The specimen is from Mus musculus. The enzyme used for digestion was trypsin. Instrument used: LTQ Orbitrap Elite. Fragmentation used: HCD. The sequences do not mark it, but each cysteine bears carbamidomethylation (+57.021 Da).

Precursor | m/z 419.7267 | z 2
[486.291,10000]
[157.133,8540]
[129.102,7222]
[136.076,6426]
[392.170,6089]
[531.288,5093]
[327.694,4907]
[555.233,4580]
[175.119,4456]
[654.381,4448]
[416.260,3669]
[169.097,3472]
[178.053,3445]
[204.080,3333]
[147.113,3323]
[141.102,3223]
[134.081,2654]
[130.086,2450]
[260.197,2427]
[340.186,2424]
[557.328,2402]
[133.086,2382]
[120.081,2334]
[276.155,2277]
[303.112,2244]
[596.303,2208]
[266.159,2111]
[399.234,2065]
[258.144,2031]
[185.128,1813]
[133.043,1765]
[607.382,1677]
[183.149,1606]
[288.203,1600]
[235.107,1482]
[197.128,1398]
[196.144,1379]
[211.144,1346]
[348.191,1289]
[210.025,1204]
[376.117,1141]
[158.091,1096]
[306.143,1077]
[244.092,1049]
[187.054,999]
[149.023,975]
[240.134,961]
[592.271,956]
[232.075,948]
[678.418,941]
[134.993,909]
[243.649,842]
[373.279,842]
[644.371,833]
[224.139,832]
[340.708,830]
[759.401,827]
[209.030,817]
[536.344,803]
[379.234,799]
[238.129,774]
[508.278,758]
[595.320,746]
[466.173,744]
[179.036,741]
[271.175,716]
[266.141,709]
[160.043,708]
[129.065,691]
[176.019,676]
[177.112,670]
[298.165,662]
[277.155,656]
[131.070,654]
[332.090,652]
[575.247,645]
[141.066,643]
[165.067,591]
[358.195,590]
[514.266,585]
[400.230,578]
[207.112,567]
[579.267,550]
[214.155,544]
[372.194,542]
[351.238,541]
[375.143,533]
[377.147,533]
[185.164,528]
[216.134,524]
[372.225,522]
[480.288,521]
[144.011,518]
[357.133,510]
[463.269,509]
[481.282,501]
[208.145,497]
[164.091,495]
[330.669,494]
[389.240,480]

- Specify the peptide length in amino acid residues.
  Peptide length = 7 residues.

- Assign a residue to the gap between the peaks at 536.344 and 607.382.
  A gap of 71.038 fits alanine (A), residue mass 71.037.

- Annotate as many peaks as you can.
  129.102,y1-H2O
130.086,y1-NH3
133.043,a1
136.076,immonium Y
147.113,y1
204.080,a2
232.075,b2
260.197,y2
303.112,b3
373.279,y3
466.173,b4
536.344,y4
607.382,y5
678.418,y6

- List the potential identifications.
  CAAYIIK
Estimated confidence: 0.99
Next best: n/a